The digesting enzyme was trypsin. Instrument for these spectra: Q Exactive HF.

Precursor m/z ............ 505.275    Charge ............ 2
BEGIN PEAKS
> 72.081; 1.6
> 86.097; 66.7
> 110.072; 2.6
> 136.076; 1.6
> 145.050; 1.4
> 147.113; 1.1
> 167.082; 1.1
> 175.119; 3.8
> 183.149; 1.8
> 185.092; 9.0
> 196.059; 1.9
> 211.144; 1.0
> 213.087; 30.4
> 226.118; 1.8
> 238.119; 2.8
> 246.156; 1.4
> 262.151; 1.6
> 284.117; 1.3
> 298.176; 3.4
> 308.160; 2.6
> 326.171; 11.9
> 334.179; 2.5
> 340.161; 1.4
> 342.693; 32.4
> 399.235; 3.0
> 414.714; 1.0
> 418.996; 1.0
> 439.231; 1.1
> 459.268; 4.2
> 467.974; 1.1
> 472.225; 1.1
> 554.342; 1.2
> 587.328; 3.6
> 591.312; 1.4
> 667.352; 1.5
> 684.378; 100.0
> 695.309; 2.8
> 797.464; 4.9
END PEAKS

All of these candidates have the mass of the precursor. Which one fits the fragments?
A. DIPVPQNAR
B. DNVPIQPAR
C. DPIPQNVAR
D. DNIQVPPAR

Candidate C.

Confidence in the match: 0.99
Identified fragments:
684.378  y6
86.097  L/I immonium
342.693  y6++
213.087  b2
326.171  b3
185.092  a2
797.464  y7
459.268  y4
175.119  y1
587.328  y5
298.176  a3
399.235  y7++
308.160  b3-H2O
334.179  y6-NH3++
183.149  internal PI-CO
226.118  internal PQ
72.081  V immonium
667.352  y6-NH3
246.156  y2
340.161  internal PQN
439.231  internal PQNV
211.144  internal PI